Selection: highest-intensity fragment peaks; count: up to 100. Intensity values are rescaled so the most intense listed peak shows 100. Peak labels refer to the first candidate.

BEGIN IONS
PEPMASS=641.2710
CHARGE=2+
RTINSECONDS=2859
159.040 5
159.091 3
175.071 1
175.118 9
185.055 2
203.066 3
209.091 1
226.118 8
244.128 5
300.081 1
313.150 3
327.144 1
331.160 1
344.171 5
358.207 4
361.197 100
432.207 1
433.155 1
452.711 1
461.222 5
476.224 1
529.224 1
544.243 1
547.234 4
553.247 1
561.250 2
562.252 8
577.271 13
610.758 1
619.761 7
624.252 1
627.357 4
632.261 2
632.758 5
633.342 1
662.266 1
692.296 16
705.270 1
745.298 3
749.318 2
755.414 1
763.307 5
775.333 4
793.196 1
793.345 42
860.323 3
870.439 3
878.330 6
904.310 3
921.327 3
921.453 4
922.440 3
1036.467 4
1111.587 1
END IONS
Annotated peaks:
m/z 175.118: y1 +R
m/z 361.197: y2 +W
m/z 476.224: y3 +D
m/z 577.271: y4 +T
m/z 692.296: y5 +D
m/z 793.345: y6 +T
m/z 461.222: y7^2+ +K
m/z 1036.467: y8 +D
m/z 562.252: y9^2+ +S
m/z 159.040: b1 +[+43.0058]-D
m/z 705.270: b6
m/z 344.171: y2-NH3
m/z 775.333: y6-H2O
m/z 452.711: y7-NH3^2+
m/z 553.247: y9-H2O^2+
m/z 904.310: b8-NH3
m/z 632.261: precursor-H2O^2+
m/z 632.758: precursor-NH3^2+
m/z 175.071: internal SD-CO
m/z 185.055: internal SD-H2O
m/z 203.066: internal SD
m/z 244.128: internal DK
m/z 313.150: internal SDK-H2O
m/z 331.160: internal SDK
m/z 432.207: internal SDKT
m/z 433.155: internal TDTD
m/z 159.091: imm(W)
Candidate: [+43.0058]-DSDKTDTDWR, 0.90
Modifications: carbamylation on the N-terminus; Calculated mass: 1280.5269 Da; Mass error: +0.4 ppm; Species: Rattus norvegicus; Residues whose order the peaks leave open: none

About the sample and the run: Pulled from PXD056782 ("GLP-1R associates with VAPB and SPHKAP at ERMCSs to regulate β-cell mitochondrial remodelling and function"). Species sampled: Rattus norvegicus. Protease: trypsin. Acquisition: HCD on Q Exactive.